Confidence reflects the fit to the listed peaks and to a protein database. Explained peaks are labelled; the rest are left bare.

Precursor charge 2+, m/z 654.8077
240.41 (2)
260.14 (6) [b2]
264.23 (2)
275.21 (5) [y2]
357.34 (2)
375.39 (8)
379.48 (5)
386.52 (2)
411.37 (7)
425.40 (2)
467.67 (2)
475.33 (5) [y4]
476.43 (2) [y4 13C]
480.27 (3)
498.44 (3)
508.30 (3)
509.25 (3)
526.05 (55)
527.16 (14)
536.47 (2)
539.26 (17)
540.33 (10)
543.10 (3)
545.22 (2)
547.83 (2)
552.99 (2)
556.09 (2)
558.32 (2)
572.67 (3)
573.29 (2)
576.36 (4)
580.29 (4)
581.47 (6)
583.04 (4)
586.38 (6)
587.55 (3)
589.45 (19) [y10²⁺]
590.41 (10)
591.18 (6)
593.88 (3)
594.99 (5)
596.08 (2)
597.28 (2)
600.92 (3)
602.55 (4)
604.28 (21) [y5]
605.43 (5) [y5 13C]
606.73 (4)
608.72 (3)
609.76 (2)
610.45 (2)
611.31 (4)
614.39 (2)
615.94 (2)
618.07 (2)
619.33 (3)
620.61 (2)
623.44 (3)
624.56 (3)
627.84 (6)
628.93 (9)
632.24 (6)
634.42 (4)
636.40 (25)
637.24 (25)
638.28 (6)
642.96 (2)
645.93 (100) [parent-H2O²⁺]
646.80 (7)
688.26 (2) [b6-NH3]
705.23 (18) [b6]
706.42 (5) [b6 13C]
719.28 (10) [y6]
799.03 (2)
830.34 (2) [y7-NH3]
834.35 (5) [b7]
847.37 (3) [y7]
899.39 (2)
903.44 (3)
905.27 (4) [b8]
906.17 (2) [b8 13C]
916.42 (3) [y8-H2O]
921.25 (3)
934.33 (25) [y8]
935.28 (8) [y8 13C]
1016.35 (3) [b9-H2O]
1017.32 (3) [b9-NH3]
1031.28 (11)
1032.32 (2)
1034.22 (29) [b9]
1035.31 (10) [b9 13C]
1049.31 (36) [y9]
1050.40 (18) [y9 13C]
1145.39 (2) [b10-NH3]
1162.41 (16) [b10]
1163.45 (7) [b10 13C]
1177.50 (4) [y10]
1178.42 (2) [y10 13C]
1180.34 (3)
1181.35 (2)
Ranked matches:
1. MKDSQDEAEKK (0.99)
Modifications: none; Elemental formula: C52H89N15O22S; Precursor error: -1.4 ppm; Matched intensity: 50%; Cleavages seen: 10 of 10; Protein match: Calreticulin (BEMITA_LOCUS9608, A0A7S5LJX4); Protein positions: 354-364; Protein's organism: Bemisia tabaci; Neutral mass: 1307.601 Da

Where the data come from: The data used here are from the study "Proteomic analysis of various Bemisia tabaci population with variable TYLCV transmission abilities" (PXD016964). The sample derives from Bemisia tabaci. Experimental condition: material: whole adult insects; medium: cotton seedlings. Digestion was done with trypsin. MS used: LTQ Orbitrap Velos. The fragment scans are low resolution (about ±0.5 m/z).